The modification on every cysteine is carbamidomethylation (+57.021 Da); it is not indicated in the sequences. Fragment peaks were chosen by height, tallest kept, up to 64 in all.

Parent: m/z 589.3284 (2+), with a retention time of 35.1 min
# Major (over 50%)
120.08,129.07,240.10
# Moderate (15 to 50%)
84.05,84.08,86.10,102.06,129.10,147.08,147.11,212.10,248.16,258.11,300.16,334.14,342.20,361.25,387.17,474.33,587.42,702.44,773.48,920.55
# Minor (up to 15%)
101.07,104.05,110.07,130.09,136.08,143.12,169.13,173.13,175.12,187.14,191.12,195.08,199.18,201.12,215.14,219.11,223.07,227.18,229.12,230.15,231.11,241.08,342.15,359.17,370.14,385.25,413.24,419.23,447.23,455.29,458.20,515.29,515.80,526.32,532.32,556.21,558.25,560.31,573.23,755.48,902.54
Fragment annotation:
ion	m/z
y1	147.11
y2	248.16
y3	361.25
y4	474.33
y5	587.42
y6	702.44
y7	773.48
y8	920.55
b2	258.11
y1-H2O	129.10
y1-NH3	130.09
y2-H2O	230.15
y8-H2O	902.54
y9-H2O 2+	515.80
b2-H2O	240.10
b2-NH3	241.08
b3-H2O	387.17
b4-H2O	458.20
b5-H2O	573.23
a1	102.06
LT-CO internal	187.14
FA-CO internal	191.12
LL-CO internal	199.18
DL-CO internal	201.12
LT internal	215.14
FA internal	219.11
LL internal	227.18
DL internal	229.12
ADL internal	300.16
FAD internal	334.14
DLL internal	342.20
ADLL internal	413.24
FADL internal	447.23
DLLL internal	455.29
immonium E-H2O	84.05
immonium K-NH3	84.08
immonium L/I	86.10
immonium Q	101.07
immonium F	120.08
Candidate: EQFADLLLTK (prob. 99%)
Modifications: none | Elemental formula: C54H88N12O17 | Monoisotopic mass: 1176.6390 Da | Matched intensity: 77% | Neutral mass: 1176.642 Da | Order not shown by the fragments: E1-Q2

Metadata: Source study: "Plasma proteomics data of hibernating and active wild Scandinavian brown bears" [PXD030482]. The sample was taken from Ursus arctos arctos. Plasma proteomics of wild subadult Scandinavian brown bears sampled during hibernation (winter) and in the active state (summer). Paired winter and summer samples from the same bears allow identification of proteins linked to hibernation physiology. Experimental condition: material: blood plasma (EDTA); extract: 50K MWCO filter permeate. The proteins were cleaved with trypsin. Spectra from Q Exactive HF, fragmentation method HCD.